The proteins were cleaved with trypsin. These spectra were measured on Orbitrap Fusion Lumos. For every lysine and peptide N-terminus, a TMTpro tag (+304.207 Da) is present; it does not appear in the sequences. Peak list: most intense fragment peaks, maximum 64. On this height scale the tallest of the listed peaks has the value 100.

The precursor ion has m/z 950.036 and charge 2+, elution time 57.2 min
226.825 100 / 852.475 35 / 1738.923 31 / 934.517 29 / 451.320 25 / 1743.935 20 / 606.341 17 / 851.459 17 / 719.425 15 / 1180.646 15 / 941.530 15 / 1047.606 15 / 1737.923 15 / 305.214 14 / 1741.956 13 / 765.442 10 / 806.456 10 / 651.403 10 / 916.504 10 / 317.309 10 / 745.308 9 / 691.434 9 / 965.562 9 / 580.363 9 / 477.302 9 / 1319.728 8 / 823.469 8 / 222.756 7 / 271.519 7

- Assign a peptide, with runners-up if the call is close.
  1. ATEISQISNAEK | 0.99

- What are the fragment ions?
  y5 (852.475), b6 (934.517), y1 (451.320), b3 (606.341), b4 (719.425), y8 (1180.646), p-NH3 2+ (941.530), b7 (1047.606), intact tag (305.214), y4 (765.442), b5 (806.456), y3 (651.403), b6-H2O (916.504), a4 (691.434), y6 (965.562), y2 (580.363), b2 (477.302), b10 (1319.728)

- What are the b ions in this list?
  b2, b3, b4, b5, b6, b7 and b10.

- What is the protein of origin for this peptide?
  Uncharacterized protein (Bd3761, Q6MH04), residues 32 to 43.

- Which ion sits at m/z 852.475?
  The signal at m/z 852.475 corresponds to y5, namely the last 5 residues (SNAEK), charge 1+.

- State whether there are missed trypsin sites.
  Zero.